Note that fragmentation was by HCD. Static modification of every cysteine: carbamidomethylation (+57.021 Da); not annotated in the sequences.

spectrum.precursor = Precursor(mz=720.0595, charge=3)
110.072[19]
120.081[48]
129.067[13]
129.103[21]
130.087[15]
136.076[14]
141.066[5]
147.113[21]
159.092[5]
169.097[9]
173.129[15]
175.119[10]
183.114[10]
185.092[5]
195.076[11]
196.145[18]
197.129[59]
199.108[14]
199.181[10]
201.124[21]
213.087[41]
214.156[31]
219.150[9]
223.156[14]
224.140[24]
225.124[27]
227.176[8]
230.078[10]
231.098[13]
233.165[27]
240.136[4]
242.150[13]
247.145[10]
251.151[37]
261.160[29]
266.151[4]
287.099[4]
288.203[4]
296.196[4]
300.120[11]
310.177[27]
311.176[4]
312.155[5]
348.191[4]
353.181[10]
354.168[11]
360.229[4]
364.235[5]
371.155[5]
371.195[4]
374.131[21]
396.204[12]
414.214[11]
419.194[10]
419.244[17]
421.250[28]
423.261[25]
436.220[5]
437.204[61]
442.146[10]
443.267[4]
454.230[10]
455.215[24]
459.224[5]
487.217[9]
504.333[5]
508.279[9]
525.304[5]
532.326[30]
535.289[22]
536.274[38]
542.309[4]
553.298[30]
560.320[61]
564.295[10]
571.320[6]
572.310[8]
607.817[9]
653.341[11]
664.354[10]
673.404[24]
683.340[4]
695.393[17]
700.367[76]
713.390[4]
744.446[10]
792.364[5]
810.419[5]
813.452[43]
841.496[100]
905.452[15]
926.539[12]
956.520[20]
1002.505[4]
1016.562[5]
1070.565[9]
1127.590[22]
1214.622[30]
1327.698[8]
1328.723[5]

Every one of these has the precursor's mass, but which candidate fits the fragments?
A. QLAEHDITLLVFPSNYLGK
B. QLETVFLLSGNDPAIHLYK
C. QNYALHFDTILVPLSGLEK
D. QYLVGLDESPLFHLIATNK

B. Matched b and y ions stand at 2 for A, 18 for B, 3 for C and 2 for D.

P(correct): 99%
Annotated peaks: {"110.07": "imm. H", "120.08": "imm. F", "129.10": "y1-H2O", "130.09": "y1-NH3", "136.08": "imm. Y", "147.11": "y1", "169.10": "internal-PA", "173.13": "internal-TV-CO", "183.11": "internal-TV-H2O", "185.09": "internal-DP-CO", "199.18": "internal-LL-CO", "201.12": "internal-TV", "213.09": "internal-DP", "214.16": "a2", "219.15": "internal-VF-CO", "223.16": "internal-IH-CO", "224.14": "b2-H2O", "225.12": "b2-NH3", "227.18": "internal-LL", "230.08": "internal-ND", "231.10": "internal-ET", "233.17": "internal-FL-CO", "242.15": "b2", "247.15": "internal-VF", "251.15": "internal-IH", "261.16": "internal-FL", "287.10": "internal-GND", "310.18": "y2", "348.19": "internal-TVF", "353.18": "b3-H2O", "354.17": "b3-NH3", "360.23": "internal-VFL", "364.24": "internal-IHL", "371.20": "b3", "374.13": "internal-SGND", "414.21": "internal-HLY", "419.24": "internal-PAIH", "421.25": "y7 2+", "423.26": "y3", "454.23": "b4-H2O", "455.22": "b4-NH3", "532.33": "internal-PAIHL", "542.31": "y4-H2O", "553.30": "b5-H2O", "560.32": "y4", "564.30": "y10 2+", "607.82": "y11 2+", "664.35": "y12 2+", "673.40": "y5", "695.39": "internal-PAIHLY", "700.37": "b6-H2O", "744.45": "y6", "813.45": "b7-H2O", "841.50": "y7", "926.54": "b8-H2O", "956.52": "y8", "1070.57": "y9", "1127.59": "y10", "1214.62": "y11", "1327.70": "y12"}